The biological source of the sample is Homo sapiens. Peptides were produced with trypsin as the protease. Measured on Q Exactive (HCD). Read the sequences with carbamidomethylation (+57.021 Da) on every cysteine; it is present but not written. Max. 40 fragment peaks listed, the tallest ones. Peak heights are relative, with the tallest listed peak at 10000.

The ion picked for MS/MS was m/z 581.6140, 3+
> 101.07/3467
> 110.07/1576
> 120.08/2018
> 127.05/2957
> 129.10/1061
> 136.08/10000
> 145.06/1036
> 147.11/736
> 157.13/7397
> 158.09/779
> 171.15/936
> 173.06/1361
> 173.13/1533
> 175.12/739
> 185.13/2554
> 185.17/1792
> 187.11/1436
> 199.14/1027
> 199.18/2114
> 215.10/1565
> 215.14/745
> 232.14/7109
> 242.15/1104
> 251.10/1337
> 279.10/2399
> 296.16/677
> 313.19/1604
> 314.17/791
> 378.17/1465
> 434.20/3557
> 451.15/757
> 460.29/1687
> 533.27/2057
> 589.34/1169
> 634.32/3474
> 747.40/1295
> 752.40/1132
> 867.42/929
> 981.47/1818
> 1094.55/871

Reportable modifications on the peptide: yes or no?
Yes, this peptide carries a diglycine remnant of ubiquitin on K12.

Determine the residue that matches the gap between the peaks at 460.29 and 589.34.
Between the peaks lies a gap of 129.05, matching glutamate (E), for which the residue mass is 129.04.

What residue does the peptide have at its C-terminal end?
K, that is, lysine.

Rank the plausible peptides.
GDYDVVINDYEK(gg)AK
Certainty: 99%

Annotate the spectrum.
- y1, 147.11
- y3, 460.29
- y4, 589.34
- y5, 752.40
- y6, 867.42
- y7, 981.47
- y8, 1094.55
- b2, 173.06
- b4, 451.15
- y1-H2O, 129.10
- a2, 145.06
- int. DVV, 314.17
- int. YDV, 378.17
- Y immonium, 136.08